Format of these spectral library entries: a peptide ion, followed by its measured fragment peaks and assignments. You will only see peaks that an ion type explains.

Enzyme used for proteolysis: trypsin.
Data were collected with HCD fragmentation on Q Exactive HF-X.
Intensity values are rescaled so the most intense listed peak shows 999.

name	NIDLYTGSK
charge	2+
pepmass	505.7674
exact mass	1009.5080
> 129.104/237 <y1-H2O+>
> 130.088/151 <y1-NH3+>
> 136.077/228 <Y immonium>
> 147.115/278 <y1+>
> 200.142/999 <a2+>
> 228.137/225 <b2+>
> 291.170/132 <y3+>
> 392.220/244 <y4+>
> 555.284/177 <y5+>
> 668.369/145 <y6+>
> 783.397/688 <y7+>
END
ID confidence: near certain, 99%

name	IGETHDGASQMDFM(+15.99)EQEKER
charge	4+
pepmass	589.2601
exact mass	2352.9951
> 101.072/201 <Q immonium>
> 104.055/232 <M immonium>
> 110.073/181 <H immonium>
> 120.083/362 <F immonium>
> 158.094/170 <y1-NH3+>
> 171.115/240 <b2+>
> 175.121/341 <y1+>
> 216.101/161 <int. SQ>
> 304.165/174 <y2+>
> 432.262/194 <y3+>
> 524.764/263 <y8-CH4SO++>
> 556.764/511 <y8++>
> 561.309/219 <y4+>
> 582.279/216 <y9-CH4SO++>
> 614.276/479 <y9++>
> 647.798/257 <y10-CH4SO++>
> 651.950/247 <y16+++>
> 679.798/575 <y10++>
> 685.633/240 <y17+++>
> 689.369/256 <y5+>
> 747.655/999 <y19+++>
> 781.357/234 <b8+>
> 818.413/418 <y6+>
> 851.375/219 <y14++>
> 868.388/155 <b9+>
> 908.890/199 <y15++>
END
ID confidence: very likely, 90%

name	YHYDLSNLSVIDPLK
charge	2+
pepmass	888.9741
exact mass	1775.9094
> 129.104/226 <y1-H2O+>
> 147.115/130 <y1+>
> 273.138/205 <a2+>
> 301.133/999 <b2+>
> 357.254/471 <y3+>
> 464.198/218 <b3+>
> 472.284/119 <y4+>
> 579.223/112 <b4+>
> 807.441/160 <y14++>
> 1085.634/135 <y10+>
> 1313.749/159 <y12+>
> 1476.812/324 <y13+>
END
ID confidence: near certain, 99%

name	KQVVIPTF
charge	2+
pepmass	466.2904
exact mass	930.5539
> 120.083/689 <F immonium>
> 166.088/641 <y1+>
> 171.115/223 <int. PT-CO>
> 185.167/209 <int. VI-CO>
> 199.110/365 <int. PT>
> 213.163/61 <int. VI>
> 228.136/64 <int. QV>
> 240.138/78 <b2-NH3+>
> 249.127/74 <y2-H2O+>
> 257.164/70 <b2+>
> 267.137/226 <y2+>
> 327.207/136 <int. QVV>
> 338.223/53 <b3-H2O+>
> 346.180/324 <y3-H2O+>
> 356.235/120 <b3+>
> 364.191/427 <y3+>
> 438.279/61 <b4-NH3+>
> 455.305/259 <b4+>
> 457.284/53 <parent-H2O++>
> 540.394/175 <a5+>
> 551.361/87 <b5-NH3+>
> 568.389/999 <b5+>
> 748.478/61 <b7-H2O+>
> 766.489/144 <b7+>
END
ID confidence: near certain, 99%